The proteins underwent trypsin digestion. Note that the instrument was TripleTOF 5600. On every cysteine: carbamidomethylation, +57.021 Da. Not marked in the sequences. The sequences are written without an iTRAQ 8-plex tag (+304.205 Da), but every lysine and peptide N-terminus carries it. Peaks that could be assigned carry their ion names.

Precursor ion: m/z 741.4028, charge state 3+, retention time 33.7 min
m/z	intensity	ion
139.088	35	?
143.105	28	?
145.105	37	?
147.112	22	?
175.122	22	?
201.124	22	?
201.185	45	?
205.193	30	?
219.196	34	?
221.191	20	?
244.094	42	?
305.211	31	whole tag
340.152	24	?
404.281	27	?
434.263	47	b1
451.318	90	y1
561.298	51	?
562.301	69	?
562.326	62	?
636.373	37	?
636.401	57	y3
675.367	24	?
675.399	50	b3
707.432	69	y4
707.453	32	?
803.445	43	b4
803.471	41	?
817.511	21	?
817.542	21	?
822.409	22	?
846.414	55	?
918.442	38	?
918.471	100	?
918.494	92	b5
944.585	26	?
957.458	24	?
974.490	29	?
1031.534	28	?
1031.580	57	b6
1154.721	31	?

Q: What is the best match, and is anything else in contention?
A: EQLQDLQDQIAGQK (0.99)

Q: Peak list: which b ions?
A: b1, b3, b4, b5 and b6.

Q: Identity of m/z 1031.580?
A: The ion observed at m/z 1031.580 is b6. It represents the first 6 residues (EQLQDL), charge 1+.

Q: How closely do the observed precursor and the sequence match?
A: That is an error of -13.4 ppm, since the calculated m/z is 741.4127.

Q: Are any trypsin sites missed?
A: Missed sites: 0.